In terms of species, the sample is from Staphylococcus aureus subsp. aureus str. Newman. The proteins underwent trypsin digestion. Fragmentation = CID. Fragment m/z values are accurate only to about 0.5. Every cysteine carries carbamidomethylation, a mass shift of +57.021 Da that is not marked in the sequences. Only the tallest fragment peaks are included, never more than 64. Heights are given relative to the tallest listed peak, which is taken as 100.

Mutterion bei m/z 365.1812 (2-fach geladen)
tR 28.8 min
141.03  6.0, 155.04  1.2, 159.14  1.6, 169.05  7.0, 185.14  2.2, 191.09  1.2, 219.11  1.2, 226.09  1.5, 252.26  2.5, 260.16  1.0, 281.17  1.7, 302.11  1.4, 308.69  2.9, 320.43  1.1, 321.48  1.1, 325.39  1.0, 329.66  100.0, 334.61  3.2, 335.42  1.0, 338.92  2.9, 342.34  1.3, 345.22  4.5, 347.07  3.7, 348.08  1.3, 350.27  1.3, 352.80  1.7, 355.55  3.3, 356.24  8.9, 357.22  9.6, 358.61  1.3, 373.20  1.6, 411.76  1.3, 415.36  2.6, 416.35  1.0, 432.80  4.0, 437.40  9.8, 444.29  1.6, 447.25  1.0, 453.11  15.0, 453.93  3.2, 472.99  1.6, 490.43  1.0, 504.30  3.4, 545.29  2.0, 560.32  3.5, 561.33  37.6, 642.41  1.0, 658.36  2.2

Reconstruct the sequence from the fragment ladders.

The neutral mass of the precursor (m/z 365.1812, 2+) is 728.348 Da.

y series read C-terminus first; origin at water plus a proton (19.018):
y 185.14: +166.12 = an open gap
y 357.22: +172.08 = a gap (could be A + T, or D + G, in either order)
y 504.30: +147.08 = F
y 561.33: +57.03 = G
y 658.36: +97.03 = P
From the last y ion up to MH+: 71.00 = A

What the steps support is APGF[172.08 Da][166.12 Da]; they leave the rest open.

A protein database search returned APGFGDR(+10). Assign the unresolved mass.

GD accounts for the 172.08 gap (calc. 172.048).
R(+10) accounts for the 166.12 gap (calc. 166.109).
Whole peptide: calculated 728.348 Da, measured 728.348.

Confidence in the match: confident
Assignments: 329.66 is y6++, 561.33 is y5+, 357.22 is y3+, 356.24 is prec-H2O++, 169.05 is b2+, 345.22 is a4+, 504.30 is y4+, 185.14 is y1+, 658.36 is y6+